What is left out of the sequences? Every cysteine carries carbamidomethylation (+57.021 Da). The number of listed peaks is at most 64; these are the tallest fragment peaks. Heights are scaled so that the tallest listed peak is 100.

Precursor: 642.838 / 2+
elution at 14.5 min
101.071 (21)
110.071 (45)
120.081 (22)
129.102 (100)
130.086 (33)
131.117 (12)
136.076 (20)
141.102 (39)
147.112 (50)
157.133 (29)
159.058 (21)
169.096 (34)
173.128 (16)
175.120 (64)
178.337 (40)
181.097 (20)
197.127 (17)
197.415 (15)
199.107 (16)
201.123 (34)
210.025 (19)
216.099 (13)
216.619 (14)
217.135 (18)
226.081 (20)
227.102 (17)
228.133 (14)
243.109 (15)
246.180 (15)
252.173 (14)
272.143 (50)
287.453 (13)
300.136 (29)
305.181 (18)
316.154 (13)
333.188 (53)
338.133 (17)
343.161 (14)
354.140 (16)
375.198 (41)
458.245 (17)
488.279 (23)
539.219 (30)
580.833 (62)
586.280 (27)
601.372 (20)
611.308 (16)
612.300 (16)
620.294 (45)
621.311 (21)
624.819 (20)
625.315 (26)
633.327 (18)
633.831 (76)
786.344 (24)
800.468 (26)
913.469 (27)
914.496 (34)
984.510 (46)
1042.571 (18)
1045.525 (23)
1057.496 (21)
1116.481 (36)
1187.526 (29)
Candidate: QNQNAQLIAER (prob. 0.99)
Elemental formula: C52H89N19O19
Cleavages seen: 7 of 10
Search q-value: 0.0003
Protein: DNA recombination protein RmuC homolog (rmuC, Q9KVQ7)
Residues: 412-422
Taxon: Vibrio cholerae
Neutral mass: 1283.661 Da
Stretches of unproven order: Q1-N2, A5-Q6, A9-E10
Fragment matches:
ion	m/z
precursor-H2O^2+	633.831
y1	175.120
y3	375.198
y8	914.496
b5-NH3	539.219
y7	800.468
y4	488.279
a1	101.071
b2-NH3	226.081
y5	601.372
y9	1042.571
b3-NH3	354.140
b2	243.109

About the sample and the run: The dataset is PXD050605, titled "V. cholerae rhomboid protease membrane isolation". Species of origin: Vibrio cholerae O1 biovar El Tor str. N16961. Sample details: strain: N16961; material: membrane fraction; fraction: gel band 10. The protease used was trypsin. The experiment used Orbitrap Fusion Lumos as its mass spectrometer.